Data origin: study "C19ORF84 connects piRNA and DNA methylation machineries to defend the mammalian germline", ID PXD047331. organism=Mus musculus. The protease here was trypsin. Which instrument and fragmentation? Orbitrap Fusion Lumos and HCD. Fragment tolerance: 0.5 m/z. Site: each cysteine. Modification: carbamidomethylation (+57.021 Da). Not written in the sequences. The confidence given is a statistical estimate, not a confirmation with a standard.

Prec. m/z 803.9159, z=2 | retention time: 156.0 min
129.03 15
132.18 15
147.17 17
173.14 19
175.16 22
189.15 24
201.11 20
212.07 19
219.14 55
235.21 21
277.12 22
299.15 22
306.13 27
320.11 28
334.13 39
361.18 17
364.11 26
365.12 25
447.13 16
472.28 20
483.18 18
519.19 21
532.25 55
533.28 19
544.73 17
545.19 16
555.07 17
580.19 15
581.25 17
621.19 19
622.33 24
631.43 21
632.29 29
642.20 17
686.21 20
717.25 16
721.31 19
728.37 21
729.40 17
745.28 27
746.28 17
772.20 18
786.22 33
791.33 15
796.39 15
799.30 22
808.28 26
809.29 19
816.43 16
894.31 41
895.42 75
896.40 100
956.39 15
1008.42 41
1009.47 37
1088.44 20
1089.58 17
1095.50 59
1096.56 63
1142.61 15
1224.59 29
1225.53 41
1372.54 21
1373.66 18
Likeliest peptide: WFLANLASGGAAGATSL 99%
Modifications: none | Formula: C73H111N19O22 | Theoretical neutral mass: 1605.8151 Da | Bond coverage: 9 of 16 | From protein: ADP/ATP translocase 4 (Slc25a31, Q3V132) | Observed mass: 1605.817 Da | Peptide ends: one end was not made by the enzyme
Labelled peaks:
219.14: y2
334.13: b2
632.29: b5
320.11: y3
306.13: a2
745.28: b6
799.30: b7-NH3
519.19: y6
728.37: b6-NH3
1088.44: b11
201.11: y2-H2O
746.28: b6 13C
447.13: b3
816.43: b7
1142.61: b12-NH3 or y14-H2O
791.33: y10
132.18: y1